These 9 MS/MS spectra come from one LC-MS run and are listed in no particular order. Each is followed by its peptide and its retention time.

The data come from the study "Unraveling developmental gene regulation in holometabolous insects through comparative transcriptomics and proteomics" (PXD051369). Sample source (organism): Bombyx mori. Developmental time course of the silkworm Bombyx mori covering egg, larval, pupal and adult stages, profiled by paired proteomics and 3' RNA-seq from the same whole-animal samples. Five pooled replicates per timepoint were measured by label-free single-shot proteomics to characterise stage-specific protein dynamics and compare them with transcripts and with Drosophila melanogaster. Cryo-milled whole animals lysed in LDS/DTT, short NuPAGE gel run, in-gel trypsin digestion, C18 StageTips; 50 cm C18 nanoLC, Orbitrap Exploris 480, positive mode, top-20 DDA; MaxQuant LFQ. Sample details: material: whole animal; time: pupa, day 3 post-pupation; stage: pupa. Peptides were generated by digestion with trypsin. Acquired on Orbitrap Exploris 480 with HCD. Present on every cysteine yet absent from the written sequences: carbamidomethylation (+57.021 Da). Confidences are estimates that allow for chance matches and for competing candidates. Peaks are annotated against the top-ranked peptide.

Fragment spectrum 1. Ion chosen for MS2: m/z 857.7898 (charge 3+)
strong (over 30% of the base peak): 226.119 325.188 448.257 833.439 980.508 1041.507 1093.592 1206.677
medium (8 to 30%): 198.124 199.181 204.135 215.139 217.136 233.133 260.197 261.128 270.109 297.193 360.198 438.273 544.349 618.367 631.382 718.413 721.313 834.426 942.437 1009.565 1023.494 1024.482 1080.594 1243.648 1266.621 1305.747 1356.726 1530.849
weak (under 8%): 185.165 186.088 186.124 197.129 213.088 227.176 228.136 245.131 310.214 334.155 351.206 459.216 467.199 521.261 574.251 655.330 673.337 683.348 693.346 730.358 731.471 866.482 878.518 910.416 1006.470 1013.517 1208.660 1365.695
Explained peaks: 260.197 is y2, 544.349 is y5, 631.382 is y6, 718.413 is y7, 833.439 is y8, 980.508 is y9, 1093.592 is y10, 1206.677 is y11, 1305.747 is y12, 1530.849 is y14, 215.139 is b2, 673.337 is b6, 730.358 is b7, 942.437 is b9, 1041.507 is b10, 1266.621 is b12, 1365.695 is b13, 197.129 is b2-H2O, 310.214 is b3-H2O, 655.330 is b6-H2O, 1023.494 is b10-H2O, 1024.482 is b10-NH3, 1013.517 is a10, 198.124 is int(PQ-CO), 199.181 is int(LI-CO), 213.088 is int(PD), 226.119 is int(PQ), 227.176 is int(LI), 228.136 is int(IN), 270.109 is int(GPD), 325.188 is int(VPQ), 438.273 is int(PQVL)
Sequences that fit:
  ITINCAGPDVPQVLIFDSSGNLIK: 99%
Further peaks fit a co-eluting peptide: ANDGDYAMFLGIPFGK (2+, m/z 858.41): 186.088 is b2, 204.135 is y2, 351.206 is y3, 448.257 is y4, 618.367 is y6, 878.518 is y8, 1080.594 is y10
RT: 113.5 min

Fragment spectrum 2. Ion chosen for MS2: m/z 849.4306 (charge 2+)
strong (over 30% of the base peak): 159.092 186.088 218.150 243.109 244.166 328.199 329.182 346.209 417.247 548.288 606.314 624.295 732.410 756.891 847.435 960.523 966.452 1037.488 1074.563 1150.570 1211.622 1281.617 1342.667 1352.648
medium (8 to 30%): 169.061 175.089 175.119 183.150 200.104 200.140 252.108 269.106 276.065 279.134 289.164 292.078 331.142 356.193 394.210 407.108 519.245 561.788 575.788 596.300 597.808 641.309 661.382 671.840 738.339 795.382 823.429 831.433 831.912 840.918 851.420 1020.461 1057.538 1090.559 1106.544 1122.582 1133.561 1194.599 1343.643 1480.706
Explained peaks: 218.150 is y2, 346.209 is y3, 417.247 is y4, 548.288 is y5, 732.410 is y7, 847.435 is y8, 960.523 is y9, 1074.563 is y10, 1211.622 is y11, 606.314 is y11++, 1342.667 is y12, 671.840 is y12++, 756.891 is y14++, 186.088 is b2, 243.109 is b3, 356.193 is b4, 624.295 is b6, 738.339 is b7, 851.420 is b8, 966.452 is b9, 1037.488 is b10, 519.245 is b10++, 1150.570 is b11, 575.788 is b11++, 1281.617 is b12, 641.309 is b12++, 1352.648 is b13, 1480.706 is b14, 200.140 is y2-H2O, 328.199 is y3-H2O, 329.182 is y3-NH3, 1057.538 is y10-NH3, 1194.599 is y11-NH3, 597.808 is y11-NH3++, 169.061 is b2-NH3, 1020.461 is b10-NH3, 596.300 is a6, 823.429 is a8, 1122.582 is a11, 840.918 is p-NH3++, 200.104 is int(AQ), 252.108 is int(HN), 269.106 is int(MH), 331.142 is int(MAQ)
Sequences that fit:
  GQGLMHNLDALMAQAK: 99%
RT: 91.4 min

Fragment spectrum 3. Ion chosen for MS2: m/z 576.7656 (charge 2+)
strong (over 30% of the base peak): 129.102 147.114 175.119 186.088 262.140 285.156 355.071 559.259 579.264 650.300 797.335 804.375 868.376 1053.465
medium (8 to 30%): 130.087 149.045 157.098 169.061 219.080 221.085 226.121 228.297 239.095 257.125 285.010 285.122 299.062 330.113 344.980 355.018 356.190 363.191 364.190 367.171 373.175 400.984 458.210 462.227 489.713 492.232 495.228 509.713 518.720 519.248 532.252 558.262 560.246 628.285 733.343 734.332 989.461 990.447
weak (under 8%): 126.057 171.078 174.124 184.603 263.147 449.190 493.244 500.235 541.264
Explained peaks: 147.114 is y1, 262.140 is y2, 492.232 is y4, 579.264 is y5, 650.300 is y6, 797.335 is y7, 868.376 is y8, 1053.465 is y10, 157.098 is b2, 285.156 is b3, 356.190 is b4, 130.087 is y1-NH3, 373.175 is y3-H2O, 733.343 is y7-CH4SO, 804.375 is y8-CH4SO, 489.713 is y9-H2O++, 989.461 is y10-CH4SO, 518.720 is y10-NH3++, 129.102 is a2, 186.088 is int(GQ), 219.080 is int(AM(ox)), 257.125 is int(GQA)
Sequences that fit:
  VGQAM(ox)ASTEDK: 99%
RT: 18.7 min

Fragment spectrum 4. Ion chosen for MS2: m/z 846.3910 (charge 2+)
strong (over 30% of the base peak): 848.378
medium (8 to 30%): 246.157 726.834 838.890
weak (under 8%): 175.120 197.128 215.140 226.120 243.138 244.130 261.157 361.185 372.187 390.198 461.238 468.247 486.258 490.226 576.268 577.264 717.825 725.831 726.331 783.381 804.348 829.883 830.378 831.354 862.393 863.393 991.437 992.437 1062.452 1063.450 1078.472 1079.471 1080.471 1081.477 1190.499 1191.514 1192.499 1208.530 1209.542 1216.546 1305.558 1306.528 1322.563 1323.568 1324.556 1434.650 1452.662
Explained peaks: 261.157 is y2, 390.198 is y3, 461.238 is y4, 576.268 is y5, 862.393 is y8, 991.437 is y9, 1078.472 is y10, 243.138 is b2, 486.258 is b4, 244.130 is y2-NH3, 372.187 is y3-H2O, 468.247 is b4-H2O, 215.140 is a2
Sequences that fit:
  EIKDQSEGTQDAENK: 99%
RT: 20.2 min

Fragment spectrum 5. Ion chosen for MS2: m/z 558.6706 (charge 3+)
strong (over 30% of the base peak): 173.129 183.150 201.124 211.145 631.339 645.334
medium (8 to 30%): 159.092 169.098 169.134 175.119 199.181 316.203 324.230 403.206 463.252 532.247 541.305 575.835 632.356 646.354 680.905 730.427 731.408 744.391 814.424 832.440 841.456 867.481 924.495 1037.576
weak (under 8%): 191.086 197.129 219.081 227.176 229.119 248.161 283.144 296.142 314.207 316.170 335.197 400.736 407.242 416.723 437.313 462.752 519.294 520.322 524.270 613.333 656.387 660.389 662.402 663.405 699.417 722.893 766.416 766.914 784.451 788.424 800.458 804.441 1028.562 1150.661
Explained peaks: 248.161 is y2, 335.197 is y3, 463.252 is y5, 631.339 is y7, 316.170 is y7++, 867.481 is y9, 924.495 is y10, 462.752 is y10++, 1037.576 is y11, 519.294 is y11++, 1150.661 is y12, 575.835 is y12++, 680.905 is y14++, 201.124 is b2, 314.207 is b3, 159.092 is y3-H2O++, 613.333 is y7-H2O, 173.129 is a2, 169.098 is int(PA), 169.134 is int(VP-CO), 183.150 is int(LP-CO), 197.129 is int(VP), 199.181 is int(LL-CO), 211.145 is int(LP), 227.176 is int(LL), 324.230 is int(LLP), 407.242 is int(LGHV), 437.313 is int(LLPI)
Sequences that fit:
  SLLPIILGHVPAGASTK: 99%
RT: 101.5 min

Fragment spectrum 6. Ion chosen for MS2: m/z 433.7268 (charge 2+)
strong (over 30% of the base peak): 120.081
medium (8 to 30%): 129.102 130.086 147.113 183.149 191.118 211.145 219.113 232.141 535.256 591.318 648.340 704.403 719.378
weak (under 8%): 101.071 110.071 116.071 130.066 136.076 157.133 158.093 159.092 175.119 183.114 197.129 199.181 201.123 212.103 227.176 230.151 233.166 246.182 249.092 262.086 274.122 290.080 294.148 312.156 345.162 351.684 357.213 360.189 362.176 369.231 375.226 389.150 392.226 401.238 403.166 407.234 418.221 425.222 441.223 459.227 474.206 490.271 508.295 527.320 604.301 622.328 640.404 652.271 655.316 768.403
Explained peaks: 147.113 is y1, 246.182 is y2, 375.226 is y3, 535.256 is y4, 648.340 is y5, 719.378 is y6, 360.189 is y6++, 219.113 is b2, 129.102 is y1-H2O, 130.086 is y1-NH3, 357.213 is y3-H2O, 191.118 is a2, 262.086 is int(CE-CO), 274.122 is int(LC), 290.080 is int(CE), 345.162 is int(ALC), 389.150 is int(CEV), 403.166 is int(LCE), 474.206 is int(ALCE), 120.081 is immonium F
Sequences that fit:
  FALCEVK: 99%
RT: 59.2 min

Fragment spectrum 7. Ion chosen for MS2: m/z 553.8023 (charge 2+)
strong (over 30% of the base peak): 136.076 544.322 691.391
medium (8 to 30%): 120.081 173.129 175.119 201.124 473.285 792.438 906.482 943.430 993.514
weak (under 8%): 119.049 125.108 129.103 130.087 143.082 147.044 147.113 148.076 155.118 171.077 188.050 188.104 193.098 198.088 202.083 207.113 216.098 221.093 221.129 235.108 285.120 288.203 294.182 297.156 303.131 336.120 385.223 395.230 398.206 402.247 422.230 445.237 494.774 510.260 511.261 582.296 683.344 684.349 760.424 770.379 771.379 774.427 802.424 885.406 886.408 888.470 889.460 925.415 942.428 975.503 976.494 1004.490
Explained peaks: 175.119 is y1, 288.203 is y2, 402.247 is y3, 473.285 is y4, 544.322 is y5, 691.391 is y6, 792.438 is y7, 906.482 is y8, 993.514 is y9, 201.124 is b2, 385.223 is y3-NH3, 774.427 is y7-H2O, 888.470 is y8-H2O, 889.460 is y8-NH3, 975.503 is y9-H2O, 976.494 is y9-NH3, 297.156 is b3-H2O, 398.206 is b4-H2O, 173.129 is a2, 143.082 is int(AA), 188.104 is int(NT-CO), 198.088 is int(NT-H2O), 202.083 is int(SN), 216.098 is int(NT), 285.120 is int(SNT-H2O), 303.131 is int(SNT), 120.081 is immonium F
Sequences that fit:
  LSNTFAANLR: 99%
RT: 61.9 min

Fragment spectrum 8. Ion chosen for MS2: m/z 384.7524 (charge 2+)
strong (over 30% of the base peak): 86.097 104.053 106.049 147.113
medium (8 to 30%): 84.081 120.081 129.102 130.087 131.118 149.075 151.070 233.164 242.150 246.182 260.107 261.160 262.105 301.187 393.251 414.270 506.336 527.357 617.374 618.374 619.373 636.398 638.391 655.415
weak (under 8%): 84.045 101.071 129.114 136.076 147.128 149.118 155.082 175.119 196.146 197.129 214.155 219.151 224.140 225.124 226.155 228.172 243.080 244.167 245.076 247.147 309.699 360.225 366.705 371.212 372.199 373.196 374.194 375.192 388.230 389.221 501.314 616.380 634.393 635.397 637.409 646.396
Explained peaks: 147.113 is y1, 244.167 is y2, 301.187 is y3, 414.270 is y4, 527.357 is y5, 655.415 is y6, 242.150 is b2, 129.102 is y1-H2O, 130.087 is y1-NH3, 226.155 is y2-H2O, 638.391 is y6-NH3, 224.140 is b2-H2O, 225.124 is b2-NH3, 214.155 is a2, 84.045 is immonium Q-NH3, 84.081 is immonium K-NH3, 86.097 is immonium L/I, 101.071 is immonium Q
Sequences that fit:
  LQLLGPK: 99%
RT: 60.8 min

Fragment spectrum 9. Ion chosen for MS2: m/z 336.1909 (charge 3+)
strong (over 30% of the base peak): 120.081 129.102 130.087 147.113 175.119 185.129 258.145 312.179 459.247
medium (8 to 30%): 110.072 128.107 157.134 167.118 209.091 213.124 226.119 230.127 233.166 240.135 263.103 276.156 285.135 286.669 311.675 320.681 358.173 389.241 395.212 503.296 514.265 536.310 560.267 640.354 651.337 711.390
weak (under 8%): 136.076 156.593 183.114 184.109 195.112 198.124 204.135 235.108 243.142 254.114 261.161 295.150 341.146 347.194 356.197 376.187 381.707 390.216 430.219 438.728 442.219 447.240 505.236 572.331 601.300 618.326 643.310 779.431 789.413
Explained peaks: 147.113 is y1, 276.156 is y2, 389.241 is y3, 536.310 is y4, 651.337 is y5, 779.431 is y6, 390.216 is y6++, 447.240 is y7++, 618.326 is b5, 129.102 is y1-H2O, 130.087 is y1-NH3, 258.145 is y2-H2O, 381.707 is y6-NH3++, 438.728 is y7-NH3++, 601.300 is b5-NH3, 358.173 is int(NKD), 376.187 is int(DFL), 120.081 is immonium F
Sequences that fit:
  LNKDFLEK: 99%
RT: 43.9 min